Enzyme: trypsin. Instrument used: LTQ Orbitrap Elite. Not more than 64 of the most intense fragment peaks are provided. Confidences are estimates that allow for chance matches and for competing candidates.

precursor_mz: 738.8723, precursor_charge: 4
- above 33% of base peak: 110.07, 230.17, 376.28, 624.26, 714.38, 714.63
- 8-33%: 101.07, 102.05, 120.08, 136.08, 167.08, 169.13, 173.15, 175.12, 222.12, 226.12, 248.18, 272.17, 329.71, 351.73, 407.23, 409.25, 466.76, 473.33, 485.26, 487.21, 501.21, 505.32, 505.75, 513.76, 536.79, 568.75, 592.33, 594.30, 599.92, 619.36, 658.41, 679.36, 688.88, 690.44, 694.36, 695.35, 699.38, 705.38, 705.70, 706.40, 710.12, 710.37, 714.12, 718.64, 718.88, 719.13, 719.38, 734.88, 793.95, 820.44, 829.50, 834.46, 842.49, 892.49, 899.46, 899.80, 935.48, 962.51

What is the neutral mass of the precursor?
2951.460 Da, where the mass equals 4 times (m/z − 1.00728).

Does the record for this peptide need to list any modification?
Yes. What should be reported: a TMT 6/10/11-plex tag on the N-terminus, a TMT 6/10/11-plex tag on K1, phosphorylation on S6, a TMT 6/10/11-plex tag on K8 and a TMT 6/10/11-plex tag on K17.

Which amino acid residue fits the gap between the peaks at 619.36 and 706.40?
Delta = 87.04; match: serine (S) (residue mass 87.03).

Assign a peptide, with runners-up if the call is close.
- (tmt)-K(tmt)DDDAS(ph)DK(tmt)VFEDNSNEK(tmt) (prob. 0.99)

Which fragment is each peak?
230.17 -> whole tag | 714.38 -> p-H3PO4⁴⁺ | 714.63 -> p-H3PO4⁴⁺ 13C | 376.28 -> y1 | 466.76 -> b4²⁺ | 706.40 -> y4 | 409.25 -> b3²⁺ | 505.32 -> y2 | 820.44 -> y5 | 102.05 -> imm. E | 594.30 -> b7-H3PO4²⁺ | 834.46 -> y10²⁺ | 351.73 -> b2²⁺ | 120.08 -> imm. F | 619.36 -> y3 | 536.79 -> b6-H3PO4²⁺

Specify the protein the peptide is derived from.
17S U2 SnRNP complex component HTATSF1 (Htatsf1, A6KSQ2), residues 711 to 727.

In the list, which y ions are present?
y1, y2, y3, y4, y5 and y10.

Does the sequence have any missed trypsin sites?
After K1 and K8; 2 in total.

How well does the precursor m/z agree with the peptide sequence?
From the calculated m/z, 738.8716, an error of +1.0 ppm follows.